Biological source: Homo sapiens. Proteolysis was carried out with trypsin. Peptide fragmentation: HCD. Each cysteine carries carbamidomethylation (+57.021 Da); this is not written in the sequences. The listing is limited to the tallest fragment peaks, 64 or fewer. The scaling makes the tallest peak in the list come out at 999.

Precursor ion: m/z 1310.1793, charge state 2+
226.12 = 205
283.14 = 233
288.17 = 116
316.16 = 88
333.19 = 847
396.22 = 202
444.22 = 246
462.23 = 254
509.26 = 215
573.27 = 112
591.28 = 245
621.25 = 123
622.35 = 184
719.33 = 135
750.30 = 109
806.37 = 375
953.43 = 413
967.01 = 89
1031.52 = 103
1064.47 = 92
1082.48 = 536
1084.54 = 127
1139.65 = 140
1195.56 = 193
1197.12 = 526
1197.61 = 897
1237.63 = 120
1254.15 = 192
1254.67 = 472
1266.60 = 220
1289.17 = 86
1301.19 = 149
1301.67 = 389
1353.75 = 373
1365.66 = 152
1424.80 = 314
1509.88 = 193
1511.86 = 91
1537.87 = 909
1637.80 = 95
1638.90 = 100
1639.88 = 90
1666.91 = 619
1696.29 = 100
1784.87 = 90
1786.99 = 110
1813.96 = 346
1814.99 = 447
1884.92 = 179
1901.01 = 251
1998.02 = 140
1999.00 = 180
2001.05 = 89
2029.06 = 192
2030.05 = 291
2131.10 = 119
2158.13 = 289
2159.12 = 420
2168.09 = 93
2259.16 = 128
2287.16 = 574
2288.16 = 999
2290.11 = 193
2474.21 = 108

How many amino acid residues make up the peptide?
A total of 22 residues.

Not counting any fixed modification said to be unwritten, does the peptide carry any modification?
Yes: acetylation on the N-terminus.

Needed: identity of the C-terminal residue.
K, lysine.

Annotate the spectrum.
333.19 (y2); 462.23 (y3); 591.28 (y4); 719.33 (y5); 806.37 (y6); 953.43 (y7); 1082.48 (y8); 1195.56 (y9); 1266.60 (y10); 1365.66 (y11); 1884.92 (y15); 2168.09 (y18); 1084.54 (y18 2+); 1197.12 (y20 2+); 622.35 (b6); 1139.65 (b10); 1254.67 (b11); 1353.75 (b12); 1424.80 (b13); 1537.87 (b14); 1666.91 (b15); 1813.96 (b16); 1901.01 (b17); 2029.06 (b18); 2158.13 (b19); 2287.16 (b20); 316.16 (y2-NH3); 444.22 (y3-H2O); 573.27 (y4-H2O); 1064.47 (y8-H2O); 1509.88 (a14); 2259.16 (a20); 1301.19 (prec-H2O 2+); 1301.67 (prec-NH3 2+); 226.12 (int PQ); 283.14 (int PQG); 396.22 (int LPQG); 1197.61 (y20 2+ 13C); 2030.05 (b18 13C); 2159.12 (b19 13C); 2288.16 (b20 13C)

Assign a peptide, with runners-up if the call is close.
- [Acetyl]-ALPQGLLTFRDVAIEFSQEEWK (very strong, 99%)

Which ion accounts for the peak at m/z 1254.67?
For m/z 1254.67, the assignment is b11: the first 11 residues (ALPQGLLTFRD), charge 1+.

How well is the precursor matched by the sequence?
m/z (calc) = 1310.1763; error = +2.3 ppm.

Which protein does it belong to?
Zinc finger protein 813 (ZNF813, Q6ZN06), residues 2 to 23; number of other genes with the same peptide: 5.

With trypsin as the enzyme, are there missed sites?
Yes, 1: after R10.